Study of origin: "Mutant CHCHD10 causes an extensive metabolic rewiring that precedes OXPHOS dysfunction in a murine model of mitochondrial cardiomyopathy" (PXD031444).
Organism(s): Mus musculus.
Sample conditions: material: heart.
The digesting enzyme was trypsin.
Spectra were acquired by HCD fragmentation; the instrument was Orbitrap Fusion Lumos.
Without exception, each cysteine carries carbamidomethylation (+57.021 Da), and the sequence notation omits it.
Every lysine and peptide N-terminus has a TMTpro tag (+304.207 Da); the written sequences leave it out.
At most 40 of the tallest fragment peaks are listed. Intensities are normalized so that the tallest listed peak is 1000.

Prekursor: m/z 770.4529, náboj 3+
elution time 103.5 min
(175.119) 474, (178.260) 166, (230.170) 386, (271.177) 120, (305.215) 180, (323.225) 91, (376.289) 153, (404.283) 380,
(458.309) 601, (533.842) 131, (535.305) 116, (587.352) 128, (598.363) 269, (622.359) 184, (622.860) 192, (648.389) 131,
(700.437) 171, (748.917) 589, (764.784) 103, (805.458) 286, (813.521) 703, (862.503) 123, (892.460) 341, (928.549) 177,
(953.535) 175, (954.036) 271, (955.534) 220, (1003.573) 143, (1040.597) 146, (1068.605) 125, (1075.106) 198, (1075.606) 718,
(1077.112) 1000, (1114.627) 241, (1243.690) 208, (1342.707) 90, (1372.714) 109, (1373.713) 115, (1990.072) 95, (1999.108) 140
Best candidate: VTKEEWDIIEGLIR, probability 99%
Mods: only the fixed ones; Formula: C93[13C]14H175N21[15N]4O30; Calculated mass: 2308.3288 Da; Mass error: +3.5 ppm; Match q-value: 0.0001; Taxon: Mus musculus; Neutral mass: 2308.337 Da
Peak assignments: 813.521 y7, 458.309 y4, 748.917 b7²⁺, 175.119 y1, 404.283 b1, 805.458 b8²⁺, 954.036 y13²⁺ 13C, 598.363 b5²⁺, 1114.627 y9, 305.215 whole tag, 928.549 y8, 953.535 y13²⁺, 700.437 y6, 376.289 a1, 533.842 b4²⁺, 587.352 y5, 271.177 y2-NH3, 1373.713 y11 13C, 1372.714 y11